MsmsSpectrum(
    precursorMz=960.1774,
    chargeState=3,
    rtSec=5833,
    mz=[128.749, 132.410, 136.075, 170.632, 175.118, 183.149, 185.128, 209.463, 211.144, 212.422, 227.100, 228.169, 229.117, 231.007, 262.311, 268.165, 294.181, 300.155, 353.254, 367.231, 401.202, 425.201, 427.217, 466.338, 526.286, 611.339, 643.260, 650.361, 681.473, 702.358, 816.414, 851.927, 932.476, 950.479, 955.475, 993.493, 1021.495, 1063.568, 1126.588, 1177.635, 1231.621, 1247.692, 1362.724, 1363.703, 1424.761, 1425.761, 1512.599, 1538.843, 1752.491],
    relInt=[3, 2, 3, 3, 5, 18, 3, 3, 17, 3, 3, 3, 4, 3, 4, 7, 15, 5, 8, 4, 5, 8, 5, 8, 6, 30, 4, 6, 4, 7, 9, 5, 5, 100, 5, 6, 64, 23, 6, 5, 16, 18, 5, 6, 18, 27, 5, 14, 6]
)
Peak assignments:
  425.20 y3
  427.22 y7++
  950.48 y8
  1063.57 y9
  1247.69 y11
  1362.72 y12
  1021.50 b9
  1231.62 b11
  702.36 b13++
  816.41 b15++
  851.93 b16++
  932.48 y8-H2O
  993.49 a9
  183.15 internal IP-CO
  185.13 internal AL
  211.14 internal IP
  229.12 internal DL
  268.17 internal GIP
  300.16 internal ALD
  401.20 internal TALD
  526.29 internal PLSEV
  611.34 internal PLTALD
  136.08 imm(Y)
Best hit: TYSDLRDGIPLTALDALLPLSEVYDK, high, 90%
Elemental formula: C130H208N30O43
Matched intensity: 68%
Cleavages seen: 10 of 25
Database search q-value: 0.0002
From protein: Putative restriction endonuclease domain-containing protein (THSYN_08910, A0A2K8U6M2)
Location: 162-187
Order not fixed by the main ion series: T1-I9, P10-L11, T12-A13, L20-V23, Y24-K26

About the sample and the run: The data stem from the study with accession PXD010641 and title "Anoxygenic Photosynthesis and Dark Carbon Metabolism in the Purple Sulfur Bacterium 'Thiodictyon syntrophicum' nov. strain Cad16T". Sample origin: Candidatus Thiodictyon syntrophicum str. Cad16. Purple sulfur bacterium str. Cad16T cultures were incubated in dialysis bags in the Lake Cadagno chemocline for three months. Samples were taken during day (light) and night (dark) to compare the proteome by label-free quantitative proteomics. Cell pellets lysed in sodium deoxycholate, sonicated, digested with iST kit; nanoLC C18 column, Q Exactive DDA, label-free quantification with MaxQuant. Protein digestion was performed with trypsin. Note that the data were acquired on Q Exactive with HCD fragmentation.